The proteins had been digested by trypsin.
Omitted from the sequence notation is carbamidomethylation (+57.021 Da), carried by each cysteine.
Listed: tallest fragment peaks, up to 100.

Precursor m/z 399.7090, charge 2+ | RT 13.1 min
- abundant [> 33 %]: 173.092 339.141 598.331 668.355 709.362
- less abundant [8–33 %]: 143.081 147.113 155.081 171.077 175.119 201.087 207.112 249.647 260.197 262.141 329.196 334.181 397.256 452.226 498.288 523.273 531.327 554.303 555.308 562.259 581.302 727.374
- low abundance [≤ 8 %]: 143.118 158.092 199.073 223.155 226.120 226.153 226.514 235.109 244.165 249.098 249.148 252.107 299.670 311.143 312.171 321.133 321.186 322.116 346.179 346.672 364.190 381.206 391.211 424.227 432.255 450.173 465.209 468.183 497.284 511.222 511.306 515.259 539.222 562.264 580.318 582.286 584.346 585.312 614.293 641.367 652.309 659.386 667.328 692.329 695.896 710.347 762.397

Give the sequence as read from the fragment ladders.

Charge 2+ and m/z 399.7090 put the neutral mass of the precursor at 797.403 Da.

Start at 19.018 (water plus a proton) and follow the y series from the C-terminus:
y1 147.113: +128.095 = K
y2 260.197: +113.084 = L/I
y3 397.256: +137.059 = H
y5 598.331: +201.075 = a gap that could be N + S
y6 727.374: +129.043 = E
Last y ion to whole peptide (MH+): 71.04 = A

Here is the b series, read from the N-terminus and starting from a proton (1.007):
b2 201.087: +200.080 = a gap that could be A + E
b ion 539.222: +338.135 = residues not identified by this step
b ion 652.309: +113.087 = L/I
Step from the last b ion to MH+ less water: 128.09 = K

That gives AE[201.075 Da]HLK; these steps do not settle the rest. I and L are not distinguished.

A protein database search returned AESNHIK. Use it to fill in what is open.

The gap of 201.075 is SN, calculated 201.075.
Whole peptide: calculated 797.403 Da, measured 797.403.

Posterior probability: 99%
Fragment matches: [(147.113, "y1 +K"), (260.197, "y2 +I"), (397.256, "y3 +H"), (598.331, "y5 +SN"), (299.670, "y5^2+"), (727.374, "y6 +E"), (364.190, "y6^2+"), (201.087, "b2 +AE"), (539.222, "b5 +SNH"), (652.309, "b6 +I"), (580.318, "y5-18"), (581.302, "y5-17"), (709.362, "y6-18"), (710.347, "y6-17"), (173.092, "a2"), (321.133, "int. SNH-18"), (339.141, "int. SNH"), (452.226, "int. SNHI"), (468.183, "int. ESNH")]